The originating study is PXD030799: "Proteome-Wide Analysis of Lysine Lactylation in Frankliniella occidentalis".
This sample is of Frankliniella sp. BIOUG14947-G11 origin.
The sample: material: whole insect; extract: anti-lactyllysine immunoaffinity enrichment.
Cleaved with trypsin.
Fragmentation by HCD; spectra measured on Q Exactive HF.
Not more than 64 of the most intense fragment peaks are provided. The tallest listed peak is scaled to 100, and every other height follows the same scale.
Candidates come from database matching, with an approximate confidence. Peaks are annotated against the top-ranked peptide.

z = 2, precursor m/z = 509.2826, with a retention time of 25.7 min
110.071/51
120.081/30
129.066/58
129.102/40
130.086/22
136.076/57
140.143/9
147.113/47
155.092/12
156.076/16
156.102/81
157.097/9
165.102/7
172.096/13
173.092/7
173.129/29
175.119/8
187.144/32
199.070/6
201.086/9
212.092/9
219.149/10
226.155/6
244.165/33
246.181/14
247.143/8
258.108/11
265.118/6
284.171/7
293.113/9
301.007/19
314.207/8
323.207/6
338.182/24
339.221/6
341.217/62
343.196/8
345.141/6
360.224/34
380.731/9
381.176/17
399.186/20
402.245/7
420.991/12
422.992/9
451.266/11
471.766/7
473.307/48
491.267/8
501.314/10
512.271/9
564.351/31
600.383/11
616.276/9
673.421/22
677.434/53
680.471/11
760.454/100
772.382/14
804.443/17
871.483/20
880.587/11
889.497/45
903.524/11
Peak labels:
- y6, 760.454
- b2, 129.066
- y4, 473.307
- y1, 147.113
- y7, 889.497
- y1-H2O, 129.102
- y3, 360.224
- y5, 673.421
- y1-NH3, 130.086
- y7-H2O, 871.483
- b7, 772.382
- y2, 246.181
- b3, 258.108
- y6++, 380.731
- y3-NH3, 343.196
- y8-H2O++, 471.766
- b4, 345.141
Proposed peptides:
* GAESK(lac)LNVK - 90%
Elemental formula: C43H76N12O16; Monoisotopic mass: 1016.5502 Da; Backbone bonds with an ion: 7 of 8; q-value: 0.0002; Neutral mass: 1016.551 Da; Order not fixed by the main ion series: G1-A2